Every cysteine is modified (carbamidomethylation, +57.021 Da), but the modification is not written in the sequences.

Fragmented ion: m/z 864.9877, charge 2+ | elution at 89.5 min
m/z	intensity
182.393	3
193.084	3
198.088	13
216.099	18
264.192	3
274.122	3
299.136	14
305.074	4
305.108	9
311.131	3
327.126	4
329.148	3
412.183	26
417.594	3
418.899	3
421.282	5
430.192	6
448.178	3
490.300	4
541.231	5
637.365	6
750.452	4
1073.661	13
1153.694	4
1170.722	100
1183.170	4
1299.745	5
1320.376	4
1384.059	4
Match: [+42.0106]-ATNTEPPLLLFTTLR - 90%
Formula: C79H129N19O24
Explained intensity: 77%
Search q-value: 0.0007
Protein match: Aminodeoxychorismate lyase (SMACR_07825, A0A8S8ZQ65)
Measured neutral mass: 1727.961 Da
Peaks accounted for:
y(4)	490.300
y(5)	637.365
y(6)	750.452
y(9)	1073.661
y(10)	1170.722
y(11)	1299.745
b(3)	329.148
b(4)	430.192
y(10)-NH3	1153.694
b(3)-H2O	311.131
b(4)-H2O	412.183
b(5)-H2O	541.231
int TN-H2O	198.088
int TN	216.099
int PPLL	421.282

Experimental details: The origin of the sample is Sordaria macrospora. The sample: genotype: wild type; medium: SWG medium. The digesting enzyme was trypsin. Spectra from Q Exactive HF, fragmentation method HCD.